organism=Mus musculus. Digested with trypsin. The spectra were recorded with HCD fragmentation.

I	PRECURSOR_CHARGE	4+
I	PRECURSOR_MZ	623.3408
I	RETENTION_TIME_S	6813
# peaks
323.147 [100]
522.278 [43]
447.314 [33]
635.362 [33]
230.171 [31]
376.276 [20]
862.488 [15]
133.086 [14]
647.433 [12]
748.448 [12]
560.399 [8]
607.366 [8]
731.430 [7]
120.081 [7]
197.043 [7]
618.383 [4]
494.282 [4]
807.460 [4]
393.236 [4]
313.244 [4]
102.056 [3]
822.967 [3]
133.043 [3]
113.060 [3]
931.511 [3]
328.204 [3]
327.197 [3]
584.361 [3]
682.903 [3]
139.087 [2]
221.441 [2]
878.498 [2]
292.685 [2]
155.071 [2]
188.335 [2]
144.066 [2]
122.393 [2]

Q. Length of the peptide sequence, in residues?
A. It contains 15 residues.

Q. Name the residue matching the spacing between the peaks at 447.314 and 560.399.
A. The residue matching the gap of 113.085 is leucine or isoleucine (L/I), residue mass 113.084.

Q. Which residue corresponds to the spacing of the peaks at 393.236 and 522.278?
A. The gap amounts to 129.042; the matching residue is glutamate (E) at residue mass 129.043.

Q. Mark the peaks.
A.
ion	m/z
y1 +K(+229.16)	376.276
y2 +A	447.314
y3 +L	560.399
y4 +S	647.433
y5 +C(+57.02)	807.460
y6 +A	878.498
y7(2+) +K(+229.16)	618.383
y8(2+) +E	682.903
y9(2+) +P	731.430
b1 +(+229.16)-Y	393.236
b2 +E	522.278
b3 +I	635.362
b4 +L	748.448
b5 +N	862.488
y11-H3PO4(2+)	822.967
b6-H3PO4	931.511
a2	494.282
a3	607.366
internal PEK(+229.16)	584.361
E immonium	102.056
C(cam) immonium	133.043
tag ion	230.171

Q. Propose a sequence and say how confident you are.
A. (+229.16)-YEILNS(+79.97)PEK(+229.16)AC(+57.02)SLAK(+229.16)
Confidence in the match: very high, 99%

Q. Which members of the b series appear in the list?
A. b1, b2, b3, b4 and b5.